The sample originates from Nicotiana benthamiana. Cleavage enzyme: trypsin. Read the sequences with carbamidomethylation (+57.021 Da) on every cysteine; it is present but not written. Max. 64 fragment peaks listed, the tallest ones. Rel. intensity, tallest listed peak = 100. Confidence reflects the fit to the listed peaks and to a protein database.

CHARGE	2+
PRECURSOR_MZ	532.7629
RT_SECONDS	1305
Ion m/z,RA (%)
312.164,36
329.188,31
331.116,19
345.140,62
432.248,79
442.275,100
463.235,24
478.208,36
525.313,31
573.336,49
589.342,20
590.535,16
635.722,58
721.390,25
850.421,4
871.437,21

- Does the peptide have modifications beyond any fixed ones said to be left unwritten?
  Negative.

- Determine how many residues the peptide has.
  The peptide has 9 residues.

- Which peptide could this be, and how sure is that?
  TNEMFLPGR
Certainty: 0.99

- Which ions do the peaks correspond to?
  312.164 = y3-NH3 | 329.188 = y3 | 345.140 = b3 | 442.275 = y4 | 589.342 = y5

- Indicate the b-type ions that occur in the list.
  b3.

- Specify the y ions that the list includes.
  y3, y4 and y5.

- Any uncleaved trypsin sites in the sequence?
  None present.

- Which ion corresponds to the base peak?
  m/z 442.275 = y4; the last 4 residues (LPGR), charge 1+.